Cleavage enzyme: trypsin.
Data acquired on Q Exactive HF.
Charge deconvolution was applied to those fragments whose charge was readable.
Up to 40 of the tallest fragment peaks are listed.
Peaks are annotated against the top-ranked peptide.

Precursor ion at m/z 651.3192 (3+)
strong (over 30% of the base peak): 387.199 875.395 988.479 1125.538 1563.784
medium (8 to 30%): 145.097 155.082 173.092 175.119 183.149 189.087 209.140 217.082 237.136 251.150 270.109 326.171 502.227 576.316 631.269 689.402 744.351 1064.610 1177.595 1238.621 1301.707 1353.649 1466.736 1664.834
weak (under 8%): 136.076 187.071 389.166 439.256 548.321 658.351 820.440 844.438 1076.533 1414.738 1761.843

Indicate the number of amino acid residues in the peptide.
The peptide has 17 residues.

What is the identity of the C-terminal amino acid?
The residue is arginine (R).

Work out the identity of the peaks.
y1+ +R	175.12
y3+ +PD	387.20
y4+ +D	502.23
y5+ +E	631.27
y6+ +I	744.35
y7+ +M	875.40
y8+ +L	988.48
y9+ +H	1125.54
y10+ +L	1238.62
y11+ +D	1353.65
y12+ +L	1466.74
y13+ +P	1563.78
y14+ +T	1664.83
b2+ +AT	173.09
b4+ +DT	389.17
y15-H2O+	1761.84
b2-H2O+	155.08
b3-H2O+	270.11
a2+	145.10
int TD-CO	189.09
int TD	217.08
int LH	251.15
int PLD	326.17
int PLDL	439.26
int PLDLH	576.32
int PLDLHL	689.40

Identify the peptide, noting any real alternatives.
ATDTPLDLHLMIEDPDR
How sure: very high, 99%

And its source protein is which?
Ribulose-phosphate 3-epimerase (rpe, A0ABY3ZBL3), residues 55 to 71.

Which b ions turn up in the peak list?
b2 and b4.